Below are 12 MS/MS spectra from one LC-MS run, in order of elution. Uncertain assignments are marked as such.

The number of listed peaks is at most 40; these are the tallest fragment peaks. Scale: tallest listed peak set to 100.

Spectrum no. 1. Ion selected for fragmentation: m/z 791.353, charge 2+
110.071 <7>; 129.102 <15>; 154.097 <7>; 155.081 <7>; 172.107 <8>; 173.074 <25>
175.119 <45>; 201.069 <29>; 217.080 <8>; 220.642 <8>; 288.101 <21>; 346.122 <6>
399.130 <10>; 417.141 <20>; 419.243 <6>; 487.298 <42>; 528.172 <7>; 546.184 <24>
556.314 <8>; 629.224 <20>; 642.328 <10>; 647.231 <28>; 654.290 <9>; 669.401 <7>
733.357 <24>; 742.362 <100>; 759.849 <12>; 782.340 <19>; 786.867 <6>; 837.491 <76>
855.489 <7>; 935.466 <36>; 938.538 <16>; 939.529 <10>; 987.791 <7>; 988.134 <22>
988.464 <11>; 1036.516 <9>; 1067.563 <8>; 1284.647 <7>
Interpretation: PCSEETPAIS(ph)PSKR, very high, 99%
Monoisotopic mass: 1580.6906 Da
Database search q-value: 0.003
Fragment annotation: 173.074 -> a2 | 175.119 -> y1 | 201.069 -> b2 | 217.080 -> internal SE | 288.101 -> b3 | 346.122 -> internal SEE | 399.130 -> b4-H2O | 417.141 -> b4 | 487.298 -> y4 | 528.172 -> b5-H2O | 546.184 -> b5 | 556.314 -> y5-H3PO4 | 629.224 -> b6-H2O | 642.328 -> y12-H3PO4^2 | 647.231 -> b6 | 654.290 -> y5 | 669.401 -> y6-H3PO4 | 742.362 -> precursor-H3PO4^2 | 782.340 -> precursor-H2O^2 | 837.491 -> y8-H3PO4 | 935.466 -> y8 | 938.538 -> y9-H3PO4 | 1036.516 -> y9

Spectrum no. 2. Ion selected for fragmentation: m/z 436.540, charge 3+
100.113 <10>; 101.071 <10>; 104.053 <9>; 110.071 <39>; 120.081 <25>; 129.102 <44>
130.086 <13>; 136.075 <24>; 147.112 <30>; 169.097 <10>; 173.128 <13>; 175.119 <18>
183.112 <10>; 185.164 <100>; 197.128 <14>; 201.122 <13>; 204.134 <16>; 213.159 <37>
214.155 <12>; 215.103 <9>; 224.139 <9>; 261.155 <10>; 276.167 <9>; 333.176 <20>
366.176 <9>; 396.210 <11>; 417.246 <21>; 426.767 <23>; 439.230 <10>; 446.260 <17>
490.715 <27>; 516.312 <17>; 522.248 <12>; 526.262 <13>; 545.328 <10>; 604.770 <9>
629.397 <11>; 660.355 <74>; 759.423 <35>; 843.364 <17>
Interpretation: not identified

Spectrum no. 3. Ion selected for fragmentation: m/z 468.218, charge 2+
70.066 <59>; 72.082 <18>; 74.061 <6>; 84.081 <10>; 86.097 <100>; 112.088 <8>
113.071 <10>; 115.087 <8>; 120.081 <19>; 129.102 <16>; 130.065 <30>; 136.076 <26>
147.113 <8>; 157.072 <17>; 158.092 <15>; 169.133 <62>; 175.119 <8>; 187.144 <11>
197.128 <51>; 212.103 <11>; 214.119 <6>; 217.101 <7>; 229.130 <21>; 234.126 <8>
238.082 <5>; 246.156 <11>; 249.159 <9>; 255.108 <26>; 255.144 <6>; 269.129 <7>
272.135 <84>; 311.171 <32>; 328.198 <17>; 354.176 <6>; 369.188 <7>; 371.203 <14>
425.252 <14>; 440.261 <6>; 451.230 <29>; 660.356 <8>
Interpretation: none found

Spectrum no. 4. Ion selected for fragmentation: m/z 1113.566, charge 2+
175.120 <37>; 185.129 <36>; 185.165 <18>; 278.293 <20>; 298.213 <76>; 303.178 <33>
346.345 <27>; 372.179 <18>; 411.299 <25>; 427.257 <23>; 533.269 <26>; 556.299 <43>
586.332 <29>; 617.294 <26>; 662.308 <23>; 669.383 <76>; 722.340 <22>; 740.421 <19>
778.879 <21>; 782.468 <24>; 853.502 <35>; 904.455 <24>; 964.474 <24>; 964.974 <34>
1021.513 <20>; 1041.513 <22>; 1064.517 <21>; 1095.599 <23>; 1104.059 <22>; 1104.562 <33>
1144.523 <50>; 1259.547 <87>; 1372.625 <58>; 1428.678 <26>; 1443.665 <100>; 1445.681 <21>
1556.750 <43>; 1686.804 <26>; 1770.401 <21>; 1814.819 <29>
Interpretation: ALILEEIAIDCHNKETEQR as its M+1 isotope, very high, 99%
Monoisotopic mass: 2224.1158 Da
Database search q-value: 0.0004
Fragment annotation: 175.120 -> y1 | 185.129 -> b2 | 298.213 -> b3 | 303.178 -> y2 | 372.179 -> internal LEE | 411.299 -> b4 | 427.257 -> internal EIAI | 533.269 -> y4 | 662.308 -> y5 | 669.383 -> b6 | 722.340 -> y12^2 | 778.879 -> y13^2 | 782.468 -> b7 | 853.502 -> b8 | 904.455 -> y7 | 964.474 -> y16^2 | 964.974 -> y16^2+i | 1041.513 -> y8 | 1104.059 -> precursor-H2O^2 | 1104.562 -> precursor-NH3^2 | 1144.523 -> y9 | 1259.547 -> y10 | 1372.625 -> y11 | 1443.665 -> y12 | 1556.750 -> y13 | 1814.819 -> y15

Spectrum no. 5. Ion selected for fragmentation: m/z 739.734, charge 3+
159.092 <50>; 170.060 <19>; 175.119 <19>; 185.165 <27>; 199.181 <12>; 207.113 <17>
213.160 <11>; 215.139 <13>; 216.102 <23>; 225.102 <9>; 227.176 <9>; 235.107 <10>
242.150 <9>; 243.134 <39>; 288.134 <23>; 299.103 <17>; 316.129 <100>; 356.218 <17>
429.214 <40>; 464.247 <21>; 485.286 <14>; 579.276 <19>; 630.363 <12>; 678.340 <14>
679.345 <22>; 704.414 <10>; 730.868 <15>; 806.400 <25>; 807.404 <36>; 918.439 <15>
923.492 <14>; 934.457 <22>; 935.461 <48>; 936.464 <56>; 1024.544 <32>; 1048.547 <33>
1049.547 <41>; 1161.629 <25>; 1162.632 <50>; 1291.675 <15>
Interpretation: unknown

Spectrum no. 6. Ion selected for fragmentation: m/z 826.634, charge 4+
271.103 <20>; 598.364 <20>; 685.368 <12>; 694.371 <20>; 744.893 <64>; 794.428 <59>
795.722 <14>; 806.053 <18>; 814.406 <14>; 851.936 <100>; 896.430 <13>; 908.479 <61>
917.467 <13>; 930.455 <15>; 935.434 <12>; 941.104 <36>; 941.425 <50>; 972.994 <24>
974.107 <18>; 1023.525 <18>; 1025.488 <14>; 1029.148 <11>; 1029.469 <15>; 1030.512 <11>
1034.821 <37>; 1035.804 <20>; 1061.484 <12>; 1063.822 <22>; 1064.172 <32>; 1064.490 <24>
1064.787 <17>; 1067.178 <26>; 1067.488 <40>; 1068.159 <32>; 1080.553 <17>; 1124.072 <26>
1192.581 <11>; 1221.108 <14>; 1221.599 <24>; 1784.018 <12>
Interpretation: NS(-h2o)CIVCNM(ox)GHSNTEIDVTSLRTPELTWER, very low, 35%
Fragment annotation: 685.368 -> y11-H2O^2 | 694.371 -> y11^2 | 744.893 -> y12^2 | 794.428 -> y13^2 | 814.406 -> y21^3 | 851.936 -> y14^2 | 908.479 -> y15^2 | 930.455 -> y7 | 972.994 -> y16^2 | 1023.525 -> y17^2 | 1063.822 -> y28^3 | 1080.553 -> y18^2 | 1124.072 -> y19^2 | 1192.581 -> y20^2 | 1221.108 -> y21^2 | 1221.599 -> y21^2+i

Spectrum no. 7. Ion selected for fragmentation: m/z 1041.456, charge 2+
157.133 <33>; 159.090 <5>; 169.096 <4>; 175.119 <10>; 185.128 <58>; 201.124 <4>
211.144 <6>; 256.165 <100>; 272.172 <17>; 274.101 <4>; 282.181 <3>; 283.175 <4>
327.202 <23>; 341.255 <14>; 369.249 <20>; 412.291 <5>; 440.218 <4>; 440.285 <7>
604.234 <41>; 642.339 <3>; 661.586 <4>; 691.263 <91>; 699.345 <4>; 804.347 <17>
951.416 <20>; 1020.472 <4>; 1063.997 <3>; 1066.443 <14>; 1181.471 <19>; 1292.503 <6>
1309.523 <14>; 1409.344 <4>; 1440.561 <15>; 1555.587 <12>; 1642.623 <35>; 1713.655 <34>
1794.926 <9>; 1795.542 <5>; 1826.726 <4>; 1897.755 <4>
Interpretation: AIAIASDMQDDFIS(-h2o)P(ox)CGACR, low, 40%
Fragment annotation: 157.133 -> a2 | 175.119 -> y1 | 185.128 -> b2 | 256.165 -> b3 | 274.101 -> internal ASD | 341.255 -> a4 | 369.249 -> b4 | 412.291 -> a5 | 440.285 -> b5 | 642.339 -> b7 | 691.263 -> y7 | 804.347 -> y8 | 951.416 -> y9 | 1066.443 -> y10 | 1181.471 -> y11 | 1292.503 -> y12-NH3 | 1309.523 -> y12 | 1440.561 -> y13 | 1555.587 -> y14 | 1642.623 -> y15 | 1713.655 -> y16 | 1826.726 -> y17 | 1897.755 -> y18

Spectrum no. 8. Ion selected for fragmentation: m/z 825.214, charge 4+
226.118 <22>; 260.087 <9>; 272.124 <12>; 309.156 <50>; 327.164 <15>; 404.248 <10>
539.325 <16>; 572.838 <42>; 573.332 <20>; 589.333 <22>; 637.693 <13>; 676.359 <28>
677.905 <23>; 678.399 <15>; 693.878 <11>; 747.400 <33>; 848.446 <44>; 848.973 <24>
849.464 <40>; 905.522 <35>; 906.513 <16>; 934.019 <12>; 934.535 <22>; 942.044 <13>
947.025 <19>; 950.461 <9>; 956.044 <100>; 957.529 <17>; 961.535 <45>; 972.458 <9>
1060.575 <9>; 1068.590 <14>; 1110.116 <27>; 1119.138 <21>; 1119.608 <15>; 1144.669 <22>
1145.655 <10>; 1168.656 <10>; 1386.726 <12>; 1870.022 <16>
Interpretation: RLFPVRFLDPLPTSGITPGATVLTASGQTVGK as its M+1 isotope, high, 90%
Monoisotopic mass: 3295.8292 Da
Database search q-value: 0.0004
Fragment annotation: 226.118 -> internal PGA | 327.164 -> internal TPGA | 404.248 -> y4 | 572.838 -> b9^2 | 589.333 -> y6 | 637.693 -> b17^3 | 676.359 -> y7 | 677.905 -> b11^2 | 693.878 -> y15^2 | 747.400 -> y8 | 848.446 -> y9 | 848.973 -> b15^2 | 905.522 -> b16^2 | 947.025 -> b17-H2O^2 | 956.044 -> b17^2 | 961.535 -> y10 | 1068.590 -> b20^2 | 1110.116 -> b21-H2O^2 | 1119.138 -> b21^2 | 1144.669 -> b9 | 1168.656 -> b22^2

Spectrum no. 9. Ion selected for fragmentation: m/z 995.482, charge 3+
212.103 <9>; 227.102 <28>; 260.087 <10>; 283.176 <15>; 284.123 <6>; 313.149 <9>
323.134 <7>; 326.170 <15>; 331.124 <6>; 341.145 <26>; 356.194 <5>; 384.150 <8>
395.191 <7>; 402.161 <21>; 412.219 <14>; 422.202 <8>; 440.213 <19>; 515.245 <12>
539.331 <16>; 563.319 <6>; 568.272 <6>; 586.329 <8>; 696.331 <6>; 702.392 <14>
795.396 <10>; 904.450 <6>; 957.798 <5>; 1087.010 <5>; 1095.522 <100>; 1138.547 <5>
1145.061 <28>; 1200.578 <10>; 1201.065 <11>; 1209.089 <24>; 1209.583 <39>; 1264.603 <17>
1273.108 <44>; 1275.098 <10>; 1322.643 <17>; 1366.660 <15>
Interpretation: GGPEVQQVPAGERPLWFICS(-h2o)GM(ox)GTQWR, very low, 15% / GGPEVQQVPAGERPLWFICSGM(ox)GT(-h2o)QWR, very low, 10% / GGPEVQQVPAGE(-h2o)RPLWFICSGM(ox)GTQWR, very low, 10%
Same sequence; the site is what is uncertain.
Fragment annotation (best match): 212.103 -> b3 | 227.102 -> internal PE | 284.123 -> internal GPE | 313.149 -> a4 | 323.134 -> b4-H2O | 326.170 -> internal PEV | 341.145 -> b4 | 356.194 -> internal VQQ | 412.219 -> a5 | 422.202 -> b5-H2O | 440.213 -> b5 | 568.272 -> b6 | 696.331 -> b7 | 795.396 -> b8 | 1087.010 -> y19-NH3^2 | 1095.522 -> y19^2 | 1145.061 -> y20^2 | 1200.578 -> y21-NH3^2 | 1209.089 -> y21^2 | 1209.583 -> y21^2+i | 1264.603 -> y22-NH3^2 | 1273.108 -> y22^2 | 1322.643 -> y23^2

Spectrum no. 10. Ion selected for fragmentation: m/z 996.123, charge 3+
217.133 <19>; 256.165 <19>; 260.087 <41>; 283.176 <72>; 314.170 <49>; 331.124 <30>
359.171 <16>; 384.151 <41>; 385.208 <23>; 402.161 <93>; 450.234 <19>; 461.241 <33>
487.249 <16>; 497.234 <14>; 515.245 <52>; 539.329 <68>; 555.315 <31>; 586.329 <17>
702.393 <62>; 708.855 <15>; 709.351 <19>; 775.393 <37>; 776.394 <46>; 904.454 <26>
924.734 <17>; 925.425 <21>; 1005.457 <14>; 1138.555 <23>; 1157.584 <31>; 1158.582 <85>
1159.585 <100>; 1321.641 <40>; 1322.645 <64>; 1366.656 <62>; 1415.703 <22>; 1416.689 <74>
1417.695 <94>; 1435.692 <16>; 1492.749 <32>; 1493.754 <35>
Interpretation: unknown

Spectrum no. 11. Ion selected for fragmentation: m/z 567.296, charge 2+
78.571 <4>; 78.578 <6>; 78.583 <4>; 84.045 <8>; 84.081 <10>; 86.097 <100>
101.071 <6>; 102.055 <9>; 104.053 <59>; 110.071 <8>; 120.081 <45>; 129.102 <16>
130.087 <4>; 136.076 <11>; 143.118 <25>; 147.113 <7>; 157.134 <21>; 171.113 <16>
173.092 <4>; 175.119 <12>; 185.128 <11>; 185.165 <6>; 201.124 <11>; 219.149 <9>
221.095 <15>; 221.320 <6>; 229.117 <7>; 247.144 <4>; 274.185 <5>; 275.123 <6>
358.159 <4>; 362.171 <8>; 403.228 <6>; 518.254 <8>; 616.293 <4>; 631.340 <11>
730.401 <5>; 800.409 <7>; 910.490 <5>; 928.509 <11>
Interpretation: AITGASLADIMA, low, 45%
Fragment annotation: 86.097 -> imm(L/I) | 104.053 -> imm(M) | 157.134 -> a2 | 185.128 -> b2 | 201.124 -> internal SL | 221.095 -> y2 | 229.117 -> internal DI | 800.409 -> b9

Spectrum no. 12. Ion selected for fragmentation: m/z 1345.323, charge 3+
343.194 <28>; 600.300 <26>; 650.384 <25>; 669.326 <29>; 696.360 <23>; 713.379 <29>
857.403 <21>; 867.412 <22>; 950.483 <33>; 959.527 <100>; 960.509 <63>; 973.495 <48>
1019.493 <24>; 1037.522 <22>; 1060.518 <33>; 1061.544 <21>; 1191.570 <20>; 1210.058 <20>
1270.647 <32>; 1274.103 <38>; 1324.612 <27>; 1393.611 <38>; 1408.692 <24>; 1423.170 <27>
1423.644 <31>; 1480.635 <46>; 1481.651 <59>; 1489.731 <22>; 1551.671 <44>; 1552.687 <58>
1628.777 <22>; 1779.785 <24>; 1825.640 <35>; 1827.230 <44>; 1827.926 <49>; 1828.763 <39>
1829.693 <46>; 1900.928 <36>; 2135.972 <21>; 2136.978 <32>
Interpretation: TQLEQLYQWAQVKPNSNQVNLAS(-h2o)CCVM(ox)PPDLTAFAK, very low, 25%
Fragment annotation: 343.194 -> b3 | 600.300 -> b5 | 650.384 -> y6 | 696.360 -> b6-NH3 | 713.379 -> b6 | 959.527 -> y9 | 1060.518 -> y20^2 | 1393.611 -> y13-H2O | 1480.635 -> y14 | 1481.651 -> y14+i | 1551.671 -> y15 | 1552.687 -> y15+i | 1827.926 -> b15

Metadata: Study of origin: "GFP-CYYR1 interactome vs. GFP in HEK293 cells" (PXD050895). The sample was sourced from Homo sapiens. The sample: strain: HEK293; material: cell lysate; extract: GFP-Trap affinity pull-down. Proteins were digested with trypsin. How were the spectra acquired? On Q Exactive HF-X, using HCD.